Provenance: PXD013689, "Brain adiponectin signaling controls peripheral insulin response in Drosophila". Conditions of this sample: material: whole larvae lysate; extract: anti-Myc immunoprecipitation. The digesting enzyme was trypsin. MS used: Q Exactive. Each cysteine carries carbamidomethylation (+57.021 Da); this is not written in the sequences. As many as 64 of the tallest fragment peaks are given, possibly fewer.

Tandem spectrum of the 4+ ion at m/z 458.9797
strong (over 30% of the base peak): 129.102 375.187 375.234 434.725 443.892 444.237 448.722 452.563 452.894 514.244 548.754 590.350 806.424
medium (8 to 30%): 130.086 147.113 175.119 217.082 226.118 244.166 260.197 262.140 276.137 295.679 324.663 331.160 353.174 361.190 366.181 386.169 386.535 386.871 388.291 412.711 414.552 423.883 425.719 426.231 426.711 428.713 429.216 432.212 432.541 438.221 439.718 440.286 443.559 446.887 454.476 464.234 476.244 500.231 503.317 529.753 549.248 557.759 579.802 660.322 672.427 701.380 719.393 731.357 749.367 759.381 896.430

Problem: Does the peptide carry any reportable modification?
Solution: No.

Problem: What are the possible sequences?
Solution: HQREPTFMSESDKLK
Reliability: near certain

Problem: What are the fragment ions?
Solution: 147.113 y1 | 260.197 y2 | 388.291 y3 | 503.317 y4 | 590.350 y5 | 295.679 y5++ | 719.393 y6 | 806.424 y7 | 276.137 b4++ | 324.663 b5++ | 749.367 b6 | 375.187 b6++ | 896.430 b7 | 448.722 b7++ | 514.244 b8++ | 557.759 b9++ | 129.102 y1-H2O | 130.086 y1-NH3 | 701.380 y6-H2O | 731.357 b6-H2O | 366.181 b6-H2O++ | 439.718 b7-H2O++ | 548.754 b9-H2O++ | 549.248 b9-NH3++ | 454.476 prec-H2O++++ | 217.082 int(SE) | 331.160 int(SDK)

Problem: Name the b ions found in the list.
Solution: b4, b5, b6, b7, b8 and b9.

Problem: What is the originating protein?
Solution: Protein smoothened (smo, P91682), residues 1015 to 1029.